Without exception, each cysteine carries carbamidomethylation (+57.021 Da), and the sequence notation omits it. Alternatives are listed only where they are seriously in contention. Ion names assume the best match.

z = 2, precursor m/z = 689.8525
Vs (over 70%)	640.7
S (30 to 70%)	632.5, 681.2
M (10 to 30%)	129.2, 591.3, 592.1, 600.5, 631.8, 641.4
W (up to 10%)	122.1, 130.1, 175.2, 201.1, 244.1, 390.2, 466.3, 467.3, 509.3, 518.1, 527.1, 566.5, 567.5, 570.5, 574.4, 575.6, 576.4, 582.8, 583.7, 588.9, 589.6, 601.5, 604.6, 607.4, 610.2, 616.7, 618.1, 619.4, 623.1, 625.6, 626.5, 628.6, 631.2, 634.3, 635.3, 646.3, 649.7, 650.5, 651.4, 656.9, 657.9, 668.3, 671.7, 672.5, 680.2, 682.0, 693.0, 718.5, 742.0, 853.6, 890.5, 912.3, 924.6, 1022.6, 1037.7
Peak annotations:
  244.1 y2
  607.4 y5
  1022.6 y9
  129.2 y1-18
  509.3 y5-98
  853.6 y8-98
  924.6 y9-98
  527.1 y10-98^2
  1037.7 b10-98
  201.1 a2
  640.7 precursor-98^2
  681.2 precursor-18^2
Best candidate: EVKASEKPVS[Phospho]PK - good, 95%
Molecular formula: C57H100N15O22P
Theoretical neutral mass: 1377.6905 Da
Matched intensity: 38%
Cleavages seen: 3 of 11
Protein match: Rho guanine nucleotide exchange factor 7 (ARHGEF7, Q14155)
Protein positions: 240-251
Species: Homo sapiens
Order not shown by the fragments: E1-K3, A4-K7, P8-S10, P11-K12

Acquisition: Sample source (organism): Homo sapiens. Conditions of this sample: material: formalin-fixed paraffin-embedded brain tissue; clinical group: normal brain. For these measurements the instrument was Orbitrap Fusion Lumos. Fragment masses are of low resolution, good to about 0.5 m/z.